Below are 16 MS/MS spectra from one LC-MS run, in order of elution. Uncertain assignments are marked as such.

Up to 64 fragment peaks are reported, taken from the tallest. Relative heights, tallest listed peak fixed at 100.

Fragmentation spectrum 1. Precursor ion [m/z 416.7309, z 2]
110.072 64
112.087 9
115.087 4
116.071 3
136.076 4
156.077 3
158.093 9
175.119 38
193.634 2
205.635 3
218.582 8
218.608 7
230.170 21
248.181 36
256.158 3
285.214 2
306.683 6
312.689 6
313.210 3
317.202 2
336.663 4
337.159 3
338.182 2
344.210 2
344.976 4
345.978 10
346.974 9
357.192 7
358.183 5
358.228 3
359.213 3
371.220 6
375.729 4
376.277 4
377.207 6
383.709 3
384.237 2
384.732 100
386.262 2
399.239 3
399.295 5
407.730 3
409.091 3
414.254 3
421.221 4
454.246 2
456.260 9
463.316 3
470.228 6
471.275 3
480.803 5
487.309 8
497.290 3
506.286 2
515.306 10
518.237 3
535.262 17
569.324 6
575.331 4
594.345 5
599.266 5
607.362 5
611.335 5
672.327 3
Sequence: no peptide assigned

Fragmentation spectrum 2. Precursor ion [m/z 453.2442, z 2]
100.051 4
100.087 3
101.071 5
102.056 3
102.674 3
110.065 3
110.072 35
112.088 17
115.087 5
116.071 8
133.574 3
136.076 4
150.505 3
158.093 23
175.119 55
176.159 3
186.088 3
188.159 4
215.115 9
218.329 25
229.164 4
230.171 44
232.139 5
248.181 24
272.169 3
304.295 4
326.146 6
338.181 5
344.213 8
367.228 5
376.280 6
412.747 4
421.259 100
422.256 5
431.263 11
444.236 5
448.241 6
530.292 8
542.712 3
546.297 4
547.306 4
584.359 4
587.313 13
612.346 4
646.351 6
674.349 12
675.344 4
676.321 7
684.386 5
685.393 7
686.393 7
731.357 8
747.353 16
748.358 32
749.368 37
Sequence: (+229.16)-GGWGSGR
Estimated confidence: 50%
Other candidates: other (50%)
Fragment assignments:
* 175.119 = y1
* 230.171 = cleaved tag
* 158.093 = y1-17
* 112.088 = imm. R-17
* 587.313 = b4
* 674.349 = b5
* 215.115 = y2-17
* 530.292 = b3
* 344.213 = b2
* 731.357 = b6
* 646.351 = a5
* 444.236 = p-18^2
* 232.139 = y2

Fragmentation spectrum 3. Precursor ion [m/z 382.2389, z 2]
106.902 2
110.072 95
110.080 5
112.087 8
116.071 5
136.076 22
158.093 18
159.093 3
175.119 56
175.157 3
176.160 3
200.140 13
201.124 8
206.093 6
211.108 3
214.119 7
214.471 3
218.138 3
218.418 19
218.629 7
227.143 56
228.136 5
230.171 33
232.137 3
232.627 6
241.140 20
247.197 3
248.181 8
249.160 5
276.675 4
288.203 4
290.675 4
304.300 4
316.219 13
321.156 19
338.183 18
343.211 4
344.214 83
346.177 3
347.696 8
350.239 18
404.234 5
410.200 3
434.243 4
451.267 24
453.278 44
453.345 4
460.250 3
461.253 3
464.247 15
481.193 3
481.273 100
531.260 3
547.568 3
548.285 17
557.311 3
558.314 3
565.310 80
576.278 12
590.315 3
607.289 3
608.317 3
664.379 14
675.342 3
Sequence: unknown

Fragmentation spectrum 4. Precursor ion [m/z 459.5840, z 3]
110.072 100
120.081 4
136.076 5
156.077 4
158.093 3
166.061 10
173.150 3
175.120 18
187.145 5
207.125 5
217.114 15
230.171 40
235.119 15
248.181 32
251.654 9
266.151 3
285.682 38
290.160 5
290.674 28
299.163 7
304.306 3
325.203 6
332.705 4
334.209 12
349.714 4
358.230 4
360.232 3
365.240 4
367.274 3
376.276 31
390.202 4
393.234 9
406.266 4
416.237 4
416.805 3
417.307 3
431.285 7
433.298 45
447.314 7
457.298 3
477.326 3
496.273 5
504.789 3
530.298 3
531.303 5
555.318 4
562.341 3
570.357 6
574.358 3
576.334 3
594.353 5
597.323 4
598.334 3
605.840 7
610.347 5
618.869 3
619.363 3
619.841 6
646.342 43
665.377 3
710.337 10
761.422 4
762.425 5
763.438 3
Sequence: no reliable match

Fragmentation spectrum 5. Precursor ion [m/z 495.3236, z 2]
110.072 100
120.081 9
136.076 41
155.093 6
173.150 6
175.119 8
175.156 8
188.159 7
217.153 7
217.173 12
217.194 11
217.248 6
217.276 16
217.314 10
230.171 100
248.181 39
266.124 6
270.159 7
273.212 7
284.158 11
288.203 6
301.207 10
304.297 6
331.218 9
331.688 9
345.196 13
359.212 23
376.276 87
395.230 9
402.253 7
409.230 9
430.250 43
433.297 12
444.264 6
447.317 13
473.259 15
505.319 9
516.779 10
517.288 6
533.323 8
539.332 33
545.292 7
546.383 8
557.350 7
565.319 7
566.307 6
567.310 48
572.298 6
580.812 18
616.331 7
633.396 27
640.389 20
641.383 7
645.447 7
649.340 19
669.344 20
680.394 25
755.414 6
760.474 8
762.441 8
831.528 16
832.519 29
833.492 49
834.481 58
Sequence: no confident match

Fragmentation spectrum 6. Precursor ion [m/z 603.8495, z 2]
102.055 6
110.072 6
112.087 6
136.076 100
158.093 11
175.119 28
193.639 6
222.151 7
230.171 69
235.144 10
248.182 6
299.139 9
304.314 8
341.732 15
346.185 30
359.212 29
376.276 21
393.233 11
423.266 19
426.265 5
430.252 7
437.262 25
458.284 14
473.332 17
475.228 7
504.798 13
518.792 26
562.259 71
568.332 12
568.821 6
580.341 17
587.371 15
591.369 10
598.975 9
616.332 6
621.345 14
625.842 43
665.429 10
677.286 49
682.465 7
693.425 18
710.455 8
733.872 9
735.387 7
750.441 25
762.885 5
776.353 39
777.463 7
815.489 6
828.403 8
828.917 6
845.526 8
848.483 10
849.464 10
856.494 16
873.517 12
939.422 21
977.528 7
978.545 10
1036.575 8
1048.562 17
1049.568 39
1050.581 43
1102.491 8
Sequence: none found

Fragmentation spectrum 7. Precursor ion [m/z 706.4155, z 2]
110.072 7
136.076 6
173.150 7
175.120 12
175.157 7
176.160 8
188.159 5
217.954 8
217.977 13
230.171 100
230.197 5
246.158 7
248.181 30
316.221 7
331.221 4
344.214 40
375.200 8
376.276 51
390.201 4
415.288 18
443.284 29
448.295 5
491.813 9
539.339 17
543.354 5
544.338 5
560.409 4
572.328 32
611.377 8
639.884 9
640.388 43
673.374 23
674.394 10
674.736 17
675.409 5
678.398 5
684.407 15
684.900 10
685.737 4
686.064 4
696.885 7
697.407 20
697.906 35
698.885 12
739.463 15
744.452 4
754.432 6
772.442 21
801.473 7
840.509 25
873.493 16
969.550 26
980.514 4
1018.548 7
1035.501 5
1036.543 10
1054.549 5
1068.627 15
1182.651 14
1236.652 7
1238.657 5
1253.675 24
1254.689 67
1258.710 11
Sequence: none found

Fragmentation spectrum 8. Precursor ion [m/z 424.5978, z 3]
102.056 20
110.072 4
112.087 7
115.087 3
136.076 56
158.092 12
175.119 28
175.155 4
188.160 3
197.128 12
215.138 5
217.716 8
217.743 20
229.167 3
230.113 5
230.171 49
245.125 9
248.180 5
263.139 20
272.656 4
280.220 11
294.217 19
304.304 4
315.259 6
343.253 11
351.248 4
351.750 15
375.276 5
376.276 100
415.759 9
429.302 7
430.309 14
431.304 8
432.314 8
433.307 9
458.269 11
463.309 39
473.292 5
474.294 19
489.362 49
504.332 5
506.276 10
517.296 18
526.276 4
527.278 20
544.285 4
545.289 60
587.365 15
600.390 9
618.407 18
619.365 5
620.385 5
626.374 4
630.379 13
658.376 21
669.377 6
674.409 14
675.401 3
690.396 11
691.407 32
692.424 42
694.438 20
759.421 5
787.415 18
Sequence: no confident match

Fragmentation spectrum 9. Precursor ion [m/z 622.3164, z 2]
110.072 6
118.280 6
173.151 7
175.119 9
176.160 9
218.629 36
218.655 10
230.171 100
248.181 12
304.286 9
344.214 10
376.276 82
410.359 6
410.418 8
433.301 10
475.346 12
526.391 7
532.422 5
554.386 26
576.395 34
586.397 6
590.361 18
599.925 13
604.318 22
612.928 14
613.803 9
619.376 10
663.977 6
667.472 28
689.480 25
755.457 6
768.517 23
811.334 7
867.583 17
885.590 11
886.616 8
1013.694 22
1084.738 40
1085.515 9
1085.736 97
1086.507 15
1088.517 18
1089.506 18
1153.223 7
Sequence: unassigned

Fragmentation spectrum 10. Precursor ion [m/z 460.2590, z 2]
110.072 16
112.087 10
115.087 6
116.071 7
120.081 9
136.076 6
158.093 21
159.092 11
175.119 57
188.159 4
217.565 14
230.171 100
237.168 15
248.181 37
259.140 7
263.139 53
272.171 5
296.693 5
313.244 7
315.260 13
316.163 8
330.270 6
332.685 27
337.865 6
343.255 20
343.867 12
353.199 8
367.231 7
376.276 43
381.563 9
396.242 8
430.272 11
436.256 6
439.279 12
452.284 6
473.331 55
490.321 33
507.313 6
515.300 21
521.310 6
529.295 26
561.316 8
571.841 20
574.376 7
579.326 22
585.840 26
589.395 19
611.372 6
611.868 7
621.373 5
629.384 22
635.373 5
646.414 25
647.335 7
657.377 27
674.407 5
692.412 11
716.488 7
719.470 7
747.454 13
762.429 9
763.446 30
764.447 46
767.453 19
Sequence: unknown

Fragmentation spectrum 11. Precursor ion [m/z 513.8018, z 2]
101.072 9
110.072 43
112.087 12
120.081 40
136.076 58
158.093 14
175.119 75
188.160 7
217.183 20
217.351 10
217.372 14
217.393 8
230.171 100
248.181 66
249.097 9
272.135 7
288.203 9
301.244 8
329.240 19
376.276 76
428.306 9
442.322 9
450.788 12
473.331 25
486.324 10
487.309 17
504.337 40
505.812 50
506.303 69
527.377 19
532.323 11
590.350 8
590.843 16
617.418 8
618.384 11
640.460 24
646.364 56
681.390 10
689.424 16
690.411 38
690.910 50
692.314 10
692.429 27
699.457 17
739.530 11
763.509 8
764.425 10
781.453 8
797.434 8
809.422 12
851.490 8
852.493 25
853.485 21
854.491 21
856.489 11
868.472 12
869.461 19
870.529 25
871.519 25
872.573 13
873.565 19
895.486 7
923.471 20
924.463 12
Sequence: none found

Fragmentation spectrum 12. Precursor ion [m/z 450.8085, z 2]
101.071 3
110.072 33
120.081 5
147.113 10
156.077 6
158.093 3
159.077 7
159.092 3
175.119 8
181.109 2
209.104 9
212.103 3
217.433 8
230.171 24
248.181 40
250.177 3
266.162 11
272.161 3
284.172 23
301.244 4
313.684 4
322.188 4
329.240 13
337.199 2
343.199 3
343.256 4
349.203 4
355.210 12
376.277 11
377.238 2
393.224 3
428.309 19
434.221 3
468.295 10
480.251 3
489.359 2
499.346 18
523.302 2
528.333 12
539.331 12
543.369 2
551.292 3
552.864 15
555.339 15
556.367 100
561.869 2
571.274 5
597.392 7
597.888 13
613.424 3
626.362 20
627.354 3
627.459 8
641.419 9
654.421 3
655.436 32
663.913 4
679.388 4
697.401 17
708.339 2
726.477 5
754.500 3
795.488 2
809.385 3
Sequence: unassigned

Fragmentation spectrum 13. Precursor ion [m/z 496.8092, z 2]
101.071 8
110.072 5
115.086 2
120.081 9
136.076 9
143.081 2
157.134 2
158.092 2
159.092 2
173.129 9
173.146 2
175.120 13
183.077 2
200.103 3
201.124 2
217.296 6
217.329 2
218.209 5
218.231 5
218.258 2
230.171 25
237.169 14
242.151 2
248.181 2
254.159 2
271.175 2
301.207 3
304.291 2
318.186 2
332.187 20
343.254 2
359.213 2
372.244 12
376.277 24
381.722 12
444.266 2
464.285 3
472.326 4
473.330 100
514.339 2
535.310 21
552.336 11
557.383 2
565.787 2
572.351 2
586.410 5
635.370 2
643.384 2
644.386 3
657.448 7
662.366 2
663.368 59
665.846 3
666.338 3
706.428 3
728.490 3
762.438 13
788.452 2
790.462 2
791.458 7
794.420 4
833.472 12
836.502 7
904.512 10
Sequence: no peptide assigned
A peptide near this m/z would explain some peaks: (+229.16)-AAYQVAALPK(+229.16) [z=3] - b2 372.244, y1 376.277, y2 473.330, b3 535.310, y3 586.410, y4 657.448, b4 663.368, y5 728.490, b5 762.438, b6 833.472, b7 904.512

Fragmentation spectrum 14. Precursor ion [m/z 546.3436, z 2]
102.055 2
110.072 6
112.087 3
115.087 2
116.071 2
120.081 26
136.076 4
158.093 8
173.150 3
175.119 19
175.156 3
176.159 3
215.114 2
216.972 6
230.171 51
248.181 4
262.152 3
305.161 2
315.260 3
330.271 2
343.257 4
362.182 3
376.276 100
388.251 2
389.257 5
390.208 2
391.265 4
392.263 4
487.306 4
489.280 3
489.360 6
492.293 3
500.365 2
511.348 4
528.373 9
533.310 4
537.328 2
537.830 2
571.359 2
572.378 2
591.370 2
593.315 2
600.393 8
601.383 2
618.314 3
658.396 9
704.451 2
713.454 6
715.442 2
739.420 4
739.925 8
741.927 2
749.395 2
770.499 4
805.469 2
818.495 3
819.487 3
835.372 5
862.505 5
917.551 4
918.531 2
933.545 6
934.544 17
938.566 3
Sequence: (+229.16)-GSLILGFR
Estimated confidence: 55%
Other candidates: other (45%)
Fragment assignments:
* 230.171 = cleaved tag
* 120.081 = imm. F
* 175.119 = y1
* 158.093 = y1-17
* 600.393 = b4
* 487.306 = b3
* 770.499 = b6
* 492.293 = y4
* 112.087 = imm. R-17
* 362.182 = y3-17
* 537.830 = p-17^2
* 305.161 = y2-17
Likely also present: (+229.16)-SLDLFGC(+57.02)EVTNR [z=3] - y3 390.208, y4 489.280, b4 658.396, b5 805.469, y7 835.372

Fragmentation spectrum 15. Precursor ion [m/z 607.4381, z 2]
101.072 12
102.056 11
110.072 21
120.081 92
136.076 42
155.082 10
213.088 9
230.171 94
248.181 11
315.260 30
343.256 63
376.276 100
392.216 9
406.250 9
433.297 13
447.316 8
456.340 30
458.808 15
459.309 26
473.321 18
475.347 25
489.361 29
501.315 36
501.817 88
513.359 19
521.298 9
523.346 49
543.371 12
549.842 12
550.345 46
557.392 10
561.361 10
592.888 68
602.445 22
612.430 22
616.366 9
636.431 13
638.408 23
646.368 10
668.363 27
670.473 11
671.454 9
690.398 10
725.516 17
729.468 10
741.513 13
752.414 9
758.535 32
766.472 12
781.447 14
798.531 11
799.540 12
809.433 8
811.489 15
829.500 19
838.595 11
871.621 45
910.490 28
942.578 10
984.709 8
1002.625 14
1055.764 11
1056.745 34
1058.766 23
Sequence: (+229.16)-ILGVLLK(+229.16)
Estimated confidence: 50%
Other candidates: (+229.16)-IIGVIIK(+229.16) (30%); other (20%)
I/L variants: identical fragment masses.
Fragment assignments for the first candidate:
* 376.276 = y1
* 230.171 = cleaved tag
* 343.256 = b1
* 871.621 = y6
* 758.535 = y5
* 456.340 = b2
* 315.260 = a1
* 489.361 = y2
* 612.430 = b4
* 602.445 = y3
* 513.359 = b3
* 725.516 = b5
* 741.513 = y5-17
* 838.595 = b6

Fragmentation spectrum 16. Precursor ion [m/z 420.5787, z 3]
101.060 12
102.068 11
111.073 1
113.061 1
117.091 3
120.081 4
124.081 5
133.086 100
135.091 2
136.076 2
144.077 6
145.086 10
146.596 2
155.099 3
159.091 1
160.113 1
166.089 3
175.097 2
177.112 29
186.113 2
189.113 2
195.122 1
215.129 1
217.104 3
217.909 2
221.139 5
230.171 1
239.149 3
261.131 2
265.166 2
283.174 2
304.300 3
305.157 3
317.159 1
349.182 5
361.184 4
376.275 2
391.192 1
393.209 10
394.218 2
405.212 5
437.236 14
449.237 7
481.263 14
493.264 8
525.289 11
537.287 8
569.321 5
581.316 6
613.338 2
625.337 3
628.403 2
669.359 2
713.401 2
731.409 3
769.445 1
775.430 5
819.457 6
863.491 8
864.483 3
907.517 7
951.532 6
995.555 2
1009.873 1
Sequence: (+229.16)-NPPMQSK(+229.16)
Estimated confidence: 35%
Other candidates: other (65%)
Fragment assignments:
* 819.457 = y5
* 376.275 = y1
* 669.359 = b4
* 230.171 = cleaved tag

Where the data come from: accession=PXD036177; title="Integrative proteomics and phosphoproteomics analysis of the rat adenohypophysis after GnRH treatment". The sample derives from Rattus norvegicus. Recorded for this sample: material: adenohypophysis; multiplexed conditions: negative control and GnRH (gonadorelin) treated. For digestion, trypsin was used. Data were collected with HCD fragmentation on Q Exactive HF.